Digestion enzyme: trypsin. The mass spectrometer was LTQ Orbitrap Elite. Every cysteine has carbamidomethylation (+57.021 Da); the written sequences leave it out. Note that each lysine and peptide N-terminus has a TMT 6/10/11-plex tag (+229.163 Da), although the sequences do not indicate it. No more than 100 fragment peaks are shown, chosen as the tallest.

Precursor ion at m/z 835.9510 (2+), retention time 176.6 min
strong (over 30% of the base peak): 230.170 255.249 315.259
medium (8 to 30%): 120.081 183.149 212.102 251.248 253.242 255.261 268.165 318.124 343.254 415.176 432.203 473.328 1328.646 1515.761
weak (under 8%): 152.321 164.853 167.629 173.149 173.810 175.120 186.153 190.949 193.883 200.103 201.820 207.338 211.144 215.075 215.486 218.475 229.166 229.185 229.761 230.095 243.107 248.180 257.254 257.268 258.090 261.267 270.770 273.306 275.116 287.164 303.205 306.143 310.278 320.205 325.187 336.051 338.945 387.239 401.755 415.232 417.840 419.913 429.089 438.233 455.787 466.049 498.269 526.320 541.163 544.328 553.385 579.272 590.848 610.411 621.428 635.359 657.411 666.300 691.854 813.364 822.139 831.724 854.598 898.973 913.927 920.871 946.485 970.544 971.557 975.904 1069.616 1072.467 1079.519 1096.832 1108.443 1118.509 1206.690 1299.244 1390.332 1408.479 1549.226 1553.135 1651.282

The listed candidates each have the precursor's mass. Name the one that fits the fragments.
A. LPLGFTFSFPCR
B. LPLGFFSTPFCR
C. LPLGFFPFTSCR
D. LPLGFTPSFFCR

Candidate A.

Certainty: very strong
Ion assignments: immonium F (120.081), y1 (175.120), whole tag (230.170), internal-PLG (268.165), internal-GFT (306.143), a1 (315.259), y2-NH3 (318.124), b1 (343.254), y3-NH3 (415.176), internal-PLGF (415.232), y3 (432.203), b3 (553.385), y4 (579.272), b4 (610.411), y5 (666.300), y6 (813.364), y9 (1118.509), y11 (1328.646)